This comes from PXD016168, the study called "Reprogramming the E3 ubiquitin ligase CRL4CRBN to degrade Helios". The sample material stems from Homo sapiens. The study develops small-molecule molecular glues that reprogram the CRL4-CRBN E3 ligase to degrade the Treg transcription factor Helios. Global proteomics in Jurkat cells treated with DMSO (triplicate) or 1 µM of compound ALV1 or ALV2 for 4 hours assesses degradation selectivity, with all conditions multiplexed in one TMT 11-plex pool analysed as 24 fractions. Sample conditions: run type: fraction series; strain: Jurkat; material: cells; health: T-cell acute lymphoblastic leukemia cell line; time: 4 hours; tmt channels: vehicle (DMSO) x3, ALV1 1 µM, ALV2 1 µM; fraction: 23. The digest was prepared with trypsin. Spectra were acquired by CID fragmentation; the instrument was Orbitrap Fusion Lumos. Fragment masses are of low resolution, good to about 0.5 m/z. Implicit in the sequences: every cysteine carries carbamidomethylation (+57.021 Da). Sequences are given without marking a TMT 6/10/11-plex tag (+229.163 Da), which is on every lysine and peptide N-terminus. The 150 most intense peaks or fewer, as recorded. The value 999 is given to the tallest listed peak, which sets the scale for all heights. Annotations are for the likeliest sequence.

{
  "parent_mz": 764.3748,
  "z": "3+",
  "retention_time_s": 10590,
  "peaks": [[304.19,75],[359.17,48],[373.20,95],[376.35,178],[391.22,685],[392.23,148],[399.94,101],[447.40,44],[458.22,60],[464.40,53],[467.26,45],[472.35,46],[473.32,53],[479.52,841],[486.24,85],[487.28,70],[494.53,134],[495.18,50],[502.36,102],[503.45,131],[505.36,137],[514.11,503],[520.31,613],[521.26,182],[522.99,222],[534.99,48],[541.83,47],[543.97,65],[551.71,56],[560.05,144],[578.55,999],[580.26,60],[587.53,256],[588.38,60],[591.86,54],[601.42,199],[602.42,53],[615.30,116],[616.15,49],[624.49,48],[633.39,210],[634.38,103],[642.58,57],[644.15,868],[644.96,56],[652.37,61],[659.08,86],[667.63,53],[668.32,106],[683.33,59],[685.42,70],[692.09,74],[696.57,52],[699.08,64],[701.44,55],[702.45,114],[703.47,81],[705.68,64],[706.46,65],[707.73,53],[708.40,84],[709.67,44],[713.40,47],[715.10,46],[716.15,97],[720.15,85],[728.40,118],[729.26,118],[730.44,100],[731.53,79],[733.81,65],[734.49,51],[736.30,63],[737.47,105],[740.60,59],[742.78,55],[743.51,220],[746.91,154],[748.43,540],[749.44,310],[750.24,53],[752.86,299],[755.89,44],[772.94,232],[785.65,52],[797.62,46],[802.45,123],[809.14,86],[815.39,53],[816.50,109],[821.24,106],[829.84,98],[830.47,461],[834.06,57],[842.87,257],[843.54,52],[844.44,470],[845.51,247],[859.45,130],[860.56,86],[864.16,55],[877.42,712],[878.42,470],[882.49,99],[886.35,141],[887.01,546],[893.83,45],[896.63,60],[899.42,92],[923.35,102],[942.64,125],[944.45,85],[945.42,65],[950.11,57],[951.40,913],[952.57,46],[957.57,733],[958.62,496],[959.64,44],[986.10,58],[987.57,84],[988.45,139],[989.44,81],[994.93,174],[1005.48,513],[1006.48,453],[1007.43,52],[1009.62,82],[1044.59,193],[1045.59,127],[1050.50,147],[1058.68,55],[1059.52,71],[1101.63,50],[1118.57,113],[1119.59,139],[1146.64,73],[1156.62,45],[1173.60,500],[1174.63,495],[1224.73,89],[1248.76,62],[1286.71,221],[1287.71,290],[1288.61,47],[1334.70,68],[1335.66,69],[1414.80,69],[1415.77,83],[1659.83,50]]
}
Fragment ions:
- y2 +ER, 304.19
- y3 +S, 391.22
- y4 +E, 520.31
- y5 +L, 633.39
- y6 +D, 748.43
- y7 +E, 877.42
- y8 +Q, 1005.48
- y8++, 503.45
- y9 +L, 1118.57
- y9++, 560.05
- y10++ +E, 624.49
- y11 +S, 1334.70
- b1 +E, 359.17
- b2 +L, 472.35
- b3 +E, 601.42
- b5 +S[+27.9949]Q, 844.44
- b6 +I, 957.57
- b6++, 479.52
- b7 +S, 1044.59
- b8 +E, 1173.60
- b8++, 587.53
- b9 +L, 1286.71
- b9++, 644.15
- b10 +Q, 1414.80
- b12++ +ED, 829.84
- b13++ +L, 886.35
- b14++ +E, 951.40
- y3-H2O, 373.20
- y7-H2O, 859.45
- y8-NH3, 988.45
- b8-NH3, 1156.62
- b8-H2O++, 578.55
- a5, 816.50
- y5-H2O or y10-H2O++, 615.30
- y3 iso1, 392.23
- y4 iso1, 521.26
- b3 iso1, 602.42
- y5 iso1, 634.38
- y6 iso1, 749.44
- b5 iso1, 845.51
- y7-H2O iso1, 860.56
- y7 iso1, 878.42
- b6 iso1, 958.62
- y8-NH3 iso1, 989.44
- b7 iso1, 1045.59
- y11 iso1, 1335.66
Matches:
- ELES[+27.9949]QISELQEDLESER 0.85
- something else 0.15
Chemical formula: C92[13C]4H156N23[15N]O40
Error: +0.5 ppm
Share of listed intensity explained: 55%
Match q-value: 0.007
Organism: Homo sapiens